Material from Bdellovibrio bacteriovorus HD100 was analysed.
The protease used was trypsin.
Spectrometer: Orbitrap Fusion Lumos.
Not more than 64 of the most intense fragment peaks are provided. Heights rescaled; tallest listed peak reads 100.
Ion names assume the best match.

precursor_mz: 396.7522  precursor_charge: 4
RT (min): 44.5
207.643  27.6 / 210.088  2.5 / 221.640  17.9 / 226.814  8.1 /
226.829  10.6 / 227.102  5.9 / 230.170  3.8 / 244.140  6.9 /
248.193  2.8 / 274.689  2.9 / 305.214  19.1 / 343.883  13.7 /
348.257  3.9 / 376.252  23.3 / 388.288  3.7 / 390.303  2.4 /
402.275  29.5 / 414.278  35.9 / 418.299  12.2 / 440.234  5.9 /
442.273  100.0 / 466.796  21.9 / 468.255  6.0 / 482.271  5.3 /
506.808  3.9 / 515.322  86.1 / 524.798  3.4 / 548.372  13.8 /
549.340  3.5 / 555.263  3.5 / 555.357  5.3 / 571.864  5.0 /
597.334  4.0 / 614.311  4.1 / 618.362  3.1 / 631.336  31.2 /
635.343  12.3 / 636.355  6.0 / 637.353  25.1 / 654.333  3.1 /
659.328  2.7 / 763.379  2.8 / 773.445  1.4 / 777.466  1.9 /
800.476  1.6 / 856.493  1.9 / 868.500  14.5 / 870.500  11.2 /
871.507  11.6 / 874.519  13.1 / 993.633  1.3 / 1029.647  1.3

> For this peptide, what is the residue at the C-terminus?
That is lysine (K).

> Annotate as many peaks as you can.
b1(2+) at 221.640; int PE at 227.102; y2(2+) at 274.689; whole tag at 305.214; y6(3+) at 343.883; y4(2+) at 402.275; a1 at 414.278; b1 at 442.273; y5(2+) at 466.796; int PEVR at 482.271; y6-NH3(2+) at 506.808; y6(2+) at 515.322; y2 at 548.372; b2 at 555.357; y7(2+) at 571.864

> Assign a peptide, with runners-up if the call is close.
(+304.21)-HIPEVRPK(+304.21), 99%